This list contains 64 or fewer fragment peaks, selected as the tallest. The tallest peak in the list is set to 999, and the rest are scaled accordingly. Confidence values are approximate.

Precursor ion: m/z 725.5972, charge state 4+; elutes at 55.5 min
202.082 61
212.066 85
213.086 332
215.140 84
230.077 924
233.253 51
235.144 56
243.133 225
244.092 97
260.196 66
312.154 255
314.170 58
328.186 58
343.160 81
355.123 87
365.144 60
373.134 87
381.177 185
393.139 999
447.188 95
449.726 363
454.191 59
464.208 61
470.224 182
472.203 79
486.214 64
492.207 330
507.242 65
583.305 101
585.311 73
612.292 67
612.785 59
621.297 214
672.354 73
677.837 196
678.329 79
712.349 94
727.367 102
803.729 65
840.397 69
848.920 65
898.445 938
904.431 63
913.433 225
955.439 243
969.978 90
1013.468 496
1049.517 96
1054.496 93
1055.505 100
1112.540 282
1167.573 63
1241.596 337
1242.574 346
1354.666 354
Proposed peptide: DNYVPDVSALEQDVIEVDPESHGMLK, probability 99%
Elemental formula: C125H195N31O46S; Theoretical neutral mass: 2898.3593 Da; Cleavages seen: 15 of 25; Protein match: Small ribosomal subunit protein eS17 (NEZAVI_LOCUS11245, A0A9P0HI93); Location: 82-107; Protein's organism: Nezara viridula; Precursor neutral mass: 2898.360 Da
Annotation: 202.082 a2; 212.066 b2-18; 213.086 PD internal; 215.140 LE-28 internal; 230.077 b2; 243.133 LE internal; 244.092 QD internal; 260.196 y2; 312.154 VPD internal; 314.170 ALE internal; 328.186 DVI internal; 343.160 QDV internal; 355.123 EQD-18 internal; 365.144 a3; 373.134 EQD internal; 393.139 b3; 449.726 y8^2; 470.224 PDVSA internal; 472.203 EQDV internal; 492.207 b4; 507.242 y9^2; 583.305 PDVSAL internal; 585.311 y5; 612.292 y11-18^2; 612.785 y11-17^2; 621.297 y11^2; 672.354 y6; 677.837 y12^2; 727.367 y13^2; 840.397 y15-17^2; 848.920 y15^2; 898.445 y8; 904.431 y16-18^2; 913.433 y16^2; 969.978 y17^2; 1013.468 y9; 1112.540 y10; 1241.596 y11; 1354.666 y12

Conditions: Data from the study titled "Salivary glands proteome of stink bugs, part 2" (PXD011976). The sample originates from Nezara viridula. Sample conditions: material: salivary glands; sex and stage: mature female; extract: soluble protein extract, trypsin digest. For digestion, trypsin was used. These spectra were measured on Q Exactive Plus.